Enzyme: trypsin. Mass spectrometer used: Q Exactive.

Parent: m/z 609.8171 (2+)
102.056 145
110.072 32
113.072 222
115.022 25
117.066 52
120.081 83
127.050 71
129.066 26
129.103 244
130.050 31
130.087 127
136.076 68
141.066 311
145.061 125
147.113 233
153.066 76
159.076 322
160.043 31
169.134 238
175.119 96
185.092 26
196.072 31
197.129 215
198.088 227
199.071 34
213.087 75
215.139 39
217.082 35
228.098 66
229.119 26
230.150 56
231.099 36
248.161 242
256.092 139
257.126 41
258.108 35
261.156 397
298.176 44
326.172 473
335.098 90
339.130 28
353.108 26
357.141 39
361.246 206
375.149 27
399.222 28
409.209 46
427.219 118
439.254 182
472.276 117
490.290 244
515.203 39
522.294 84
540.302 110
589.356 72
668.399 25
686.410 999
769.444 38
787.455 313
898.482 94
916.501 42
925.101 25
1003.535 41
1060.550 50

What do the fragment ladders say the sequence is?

The precursor, m/z 609.8171 with charge state 2+, has neutral mass 1217.620 Da.

y ladder, starting at 19.018 for water plus a proton, read from the C-terminus:
y1 147.113: +128.095 = K
y2 248.161: +101.048 = T
y3 361.246: +113.085 = L/I
y4 490.290: +129.044 = E
y5 589.356: +99.066 = V
y6 686.410: +97.054 = P
y7 787.455: +101.045 = T
y8 916.501: +129.046 = E
y9 1003.535: +87.034 = S
y10 1060.550: +57.015 = G
Going from the last y ion to the whole peptide (MH+): 158.08 = tentatively A + S, or G + T, order unknown

Sequence with mass gaps: <gap 158.08>GSETPVELTK. L = Leu or Ile.

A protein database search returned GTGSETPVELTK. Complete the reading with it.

158.08 = GT (calculated 158.069)
Whole peptide: calculated 1217.614 Da, measured 1217.620.

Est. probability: 99%
Peaks accounted for:
ion	m/z
y_1	147.113
y_2	248.161
y_3	361.246
y_4	490.290
y_5	589.356
y_6	686.410
y_7	787.455
y_8	916.501
y_9	1003.535
y_10	1060.550
b_2	159.076
y_1-H2O	129.103
y_1-NH3	130.087
y_2-H2O	230.150
y_4-H2O	472.276
y_6-H2O	668.399
y_7-H2O	769.444
y_8-H2O	898.482
b_2-H2O	141.066
b_3-H2O	198.088
b_6-H2O	515.203
internal-GS-CO	117.066
internal-GS-H2O	127.050
internal-GS	145.061
internal-PV-CO	169.134
internal-PV	197.129
internal-SE-H2O	199.071
internal-ET-H2O	213.087
internal-LT	215.139
internal-SE	217.082
internal-VE	229.119
internal-ET	231.099
internal-TPV	298.176
internal-PVE	326.172
internal-ETPV	427.219
internal-PVEL	439.254
internal-PVELT	540.302
imm. E	102.056